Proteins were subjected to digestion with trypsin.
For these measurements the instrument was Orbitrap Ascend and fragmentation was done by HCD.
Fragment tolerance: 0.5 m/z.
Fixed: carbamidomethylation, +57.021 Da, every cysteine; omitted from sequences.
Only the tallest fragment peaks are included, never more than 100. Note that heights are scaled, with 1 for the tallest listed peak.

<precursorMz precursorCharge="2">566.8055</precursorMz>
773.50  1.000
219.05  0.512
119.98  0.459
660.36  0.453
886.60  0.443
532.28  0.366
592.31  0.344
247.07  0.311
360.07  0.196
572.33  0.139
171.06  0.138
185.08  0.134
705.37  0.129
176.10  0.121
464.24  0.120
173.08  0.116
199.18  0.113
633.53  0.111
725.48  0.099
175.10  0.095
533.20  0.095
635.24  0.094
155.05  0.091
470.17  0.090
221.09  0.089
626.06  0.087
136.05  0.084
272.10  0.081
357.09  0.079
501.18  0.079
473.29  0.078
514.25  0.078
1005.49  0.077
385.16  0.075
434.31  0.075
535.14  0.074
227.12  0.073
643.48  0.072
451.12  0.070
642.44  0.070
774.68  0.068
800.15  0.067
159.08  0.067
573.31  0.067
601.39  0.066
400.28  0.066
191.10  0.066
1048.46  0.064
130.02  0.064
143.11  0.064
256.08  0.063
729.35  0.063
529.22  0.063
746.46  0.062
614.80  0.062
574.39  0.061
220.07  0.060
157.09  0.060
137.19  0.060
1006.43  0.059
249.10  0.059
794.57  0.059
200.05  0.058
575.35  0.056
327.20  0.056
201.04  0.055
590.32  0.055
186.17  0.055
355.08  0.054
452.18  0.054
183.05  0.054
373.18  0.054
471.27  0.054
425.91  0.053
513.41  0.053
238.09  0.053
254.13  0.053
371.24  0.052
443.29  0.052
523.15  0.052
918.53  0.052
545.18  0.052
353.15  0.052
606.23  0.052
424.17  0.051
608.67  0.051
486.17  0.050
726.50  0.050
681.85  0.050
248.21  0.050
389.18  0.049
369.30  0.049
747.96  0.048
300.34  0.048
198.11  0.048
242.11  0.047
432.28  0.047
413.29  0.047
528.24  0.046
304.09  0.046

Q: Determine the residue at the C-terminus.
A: R (arginine).

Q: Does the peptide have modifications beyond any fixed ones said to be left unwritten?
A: Yes, this peptide carries a heavy SILAC label on R9.

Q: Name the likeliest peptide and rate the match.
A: {"DMILQFISR(+10.01)": "99%"}

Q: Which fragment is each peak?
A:
m/z 185.08: y1
m/z 272.10: y2
m/z 385.16: y3
m/z 532.28: y4
m/z 660.36: y5
m/z 773.50: y6
m/z 886.60: y7
m/z 247.07: b2
m/z 360.07: b3
m/z 473.29: b4
m/z 601.39: b5
m/z 254.13: y2-H2O
m/z 514.25: y4-H2O
m/z 642.44: y5-H2O
m/z 219.05: a2
m/z 119.98: Imm-F
m/z 533.20: y4 13C
m/z 774.68: y6 13C